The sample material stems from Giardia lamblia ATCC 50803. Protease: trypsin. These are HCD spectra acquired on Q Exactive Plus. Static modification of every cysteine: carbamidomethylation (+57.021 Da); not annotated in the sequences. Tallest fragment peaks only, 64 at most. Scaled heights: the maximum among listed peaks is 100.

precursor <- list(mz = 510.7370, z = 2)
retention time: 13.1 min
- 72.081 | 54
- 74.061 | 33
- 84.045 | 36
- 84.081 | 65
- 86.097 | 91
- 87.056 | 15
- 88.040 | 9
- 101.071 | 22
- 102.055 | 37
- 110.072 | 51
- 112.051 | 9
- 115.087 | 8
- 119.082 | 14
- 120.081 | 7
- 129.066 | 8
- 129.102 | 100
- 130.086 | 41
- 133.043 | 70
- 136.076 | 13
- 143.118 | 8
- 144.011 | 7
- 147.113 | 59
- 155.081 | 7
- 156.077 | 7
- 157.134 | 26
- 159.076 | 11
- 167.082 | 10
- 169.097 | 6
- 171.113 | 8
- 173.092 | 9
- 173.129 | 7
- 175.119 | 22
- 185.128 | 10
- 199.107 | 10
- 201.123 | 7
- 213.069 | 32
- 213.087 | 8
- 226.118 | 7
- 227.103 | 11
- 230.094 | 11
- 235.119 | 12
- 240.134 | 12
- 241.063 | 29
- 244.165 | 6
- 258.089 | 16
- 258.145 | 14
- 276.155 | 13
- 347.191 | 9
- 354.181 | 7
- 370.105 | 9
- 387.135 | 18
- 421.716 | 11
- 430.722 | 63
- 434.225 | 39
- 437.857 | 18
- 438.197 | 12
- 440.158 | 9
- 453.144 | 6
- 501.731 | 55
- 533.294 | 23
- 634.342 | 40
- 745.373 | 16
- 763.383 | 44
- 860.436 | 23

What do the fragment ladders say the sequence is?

From precursor m/z 510.7370 and charge 2+, the neutral mass comes to 1019.459 Da.

Reading from the C-terminal end, the y series starts at water plus a proton (19.018):
y1 147.113: +128.095 = K
y2 276.155: +129.042 = E
y3 347.191: +71.036 = A
y4 434.225: +87.034 = S
y5 533.294: +99.069 = V
y6 634.342: +101.048 = T
y7 763.383: +129.041 = E
y8 860.436: +97.053 = P
From: last y ion; to: whole peptide (MH+); difference: 160.03 = C(+57.02)

The b ions, taken from the N-terminus, build up from a proton (1.007):
b2 258.089: +257.082 = a mass that would fit C(+57.02) + P, or E + Q
b3 387.135: +129.046 = E

The matched peptide reads CPETVSAEK and has a calculated mass of 1019.459 Da.

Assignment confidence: 99%
Fragment matches: imm. V = 72.081 | imm. T = 74.061 | imm. E-H2O = 84.045 | imm. K-NH3 = 84.081 | imm. E = 102.055 | y1-H2O = 129.102 | y1-NH3 = 130.086 | a1 = 133.043 | y1 = 147.113 | SA internal = 159.076 | TV-CO internal = 173.129 | PE-CO internal = 199.107 | TV internal = 201.123 | PE internal = 227.103 | a2 = 230.094 | b2 = 258.089 | y2-H2O = 258.145 | y2 = 276.155 | y3 = 347.191 | b3 = 387.135 | y8-H2O²⁺ = 421.716 | y8²⁺ = 430.722 | y4 = 434.225 | prec-H2O²⁺ = 501.731 | y5 = 533.294 | y6 = 634.342 | y7-H2O = 745.373 | y7 = 763.383 | y8 = 860.436